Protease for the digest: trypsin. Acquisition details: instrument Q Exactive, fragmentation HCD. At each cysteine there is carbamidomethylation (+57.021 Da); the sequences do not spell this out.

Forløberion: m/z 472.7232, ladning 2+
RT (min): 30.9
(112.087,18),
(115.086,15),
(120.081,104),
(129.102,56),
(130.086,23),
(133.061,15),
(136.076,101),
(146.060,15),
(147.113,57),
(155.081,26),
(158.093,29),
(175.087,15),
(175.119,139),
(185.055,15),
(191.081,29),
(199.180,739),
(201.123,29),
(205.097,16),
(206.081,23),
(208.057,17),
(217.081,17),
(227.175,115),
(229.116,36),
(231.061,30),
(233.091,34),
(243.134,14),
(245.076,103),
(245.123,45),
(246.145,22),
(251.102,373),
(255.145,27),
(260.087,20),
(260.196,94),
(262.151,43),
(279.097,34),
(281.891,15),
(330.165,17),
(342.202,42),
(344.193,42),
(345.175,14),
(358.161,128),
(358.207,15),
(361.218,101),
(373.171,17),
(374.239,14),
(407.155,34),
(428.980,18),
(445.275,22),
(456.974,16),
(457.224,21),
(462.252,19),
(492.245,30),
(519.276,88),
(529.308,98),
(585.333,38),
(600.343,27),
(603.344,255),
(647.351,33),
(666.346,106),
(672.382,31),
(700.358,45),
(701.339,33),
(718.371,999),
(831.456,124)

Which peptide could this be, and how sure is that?
DYFGSDLK
Confidence in the match: 0.98

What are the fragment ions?
120.081 = Imm-F, 129.102 = y1-H2O, 130.086 = y1-NH3, 136.076 = Imm-Y, 147.113 = y1, 251.102 = a2, 260.087 = int GSD, 260.196 = y2, 279.097 = b2, 373.171 = int GSDL, 407.155 = int FGSD, 462.252 = y4, 519.276 = y5, 666.346 = y6